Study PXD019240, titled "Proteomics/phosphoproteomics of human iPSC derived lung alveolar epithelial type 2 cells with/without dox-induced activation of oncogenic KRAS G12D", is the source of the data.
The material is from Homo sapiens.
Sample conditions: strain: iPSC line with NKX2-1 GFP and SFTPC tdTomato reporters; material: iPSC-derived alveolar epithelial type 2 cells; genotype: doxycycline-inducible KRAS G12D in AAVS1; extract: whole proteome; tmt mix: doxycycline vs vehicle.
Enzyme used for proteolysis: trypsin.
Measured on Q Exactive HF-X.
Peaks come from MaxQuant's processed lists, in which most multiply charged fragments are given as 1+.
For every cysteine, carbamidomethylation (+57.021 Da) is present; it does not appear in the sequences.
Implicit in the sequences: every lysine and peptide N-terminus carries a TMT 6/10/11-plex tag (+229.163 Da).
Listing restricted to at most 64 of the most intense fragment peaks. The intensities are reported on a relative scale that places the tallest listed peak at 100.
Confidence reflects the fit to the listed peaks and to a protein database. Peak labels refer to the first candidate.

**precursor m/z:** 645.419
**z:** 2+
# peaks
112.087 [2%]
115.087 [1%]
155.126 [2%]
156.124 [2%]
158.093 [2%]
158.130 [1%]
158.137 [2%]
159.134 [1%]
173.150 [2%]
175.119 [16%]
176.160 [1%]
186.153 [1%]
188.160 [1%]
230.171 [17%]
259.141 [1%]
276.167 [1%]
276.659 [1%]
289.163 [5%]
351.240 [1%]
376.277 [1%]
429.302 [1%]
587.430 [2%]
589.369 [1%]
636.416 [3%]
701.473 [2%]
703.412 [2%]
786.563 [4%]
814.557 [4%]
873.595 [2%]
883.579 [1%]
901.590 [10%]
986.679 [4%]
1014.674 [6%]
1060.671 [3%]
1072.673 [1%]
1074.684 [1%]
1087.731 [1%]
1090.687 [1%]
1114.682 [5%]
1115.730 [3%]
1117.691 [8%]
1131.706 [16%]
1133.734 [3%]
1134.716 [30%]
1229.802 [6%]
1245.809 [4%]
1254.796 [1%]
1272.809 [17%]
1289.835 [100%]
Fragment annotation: 112.087 -> imm. R-17; 158.093 -> y1-17; 175.119 -> y1; 230.171 -> whole tag; 259.141 -> y2-17; 276.167 -> y2; 587.430 -> b1; 589.369 -> y5; 636.416 -> parent-18^2; 701.473 -> b2; 703.412 -> y6; 786.563 -> a3; 814.557 -> b3; 873.595 -> a4; 883.579 -> b4-18; 901.590 -> b4; 986.679 -> a5; 1014.674 -> b5; 1087.731 -> a6; 1115.730 -> b6; 1289.835 -> parent
Possible peptides:
#1 KNLSLTR	high, 99%
Elemental formula: C51[13C]8H106N14[15N]2O15
Calculated monoisotopic mass: 1288.8233 Da
Cleavages seen: 6 of 6
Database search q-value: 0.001
Observed mass: 1288.823 Da
Residues the ladder does not order: none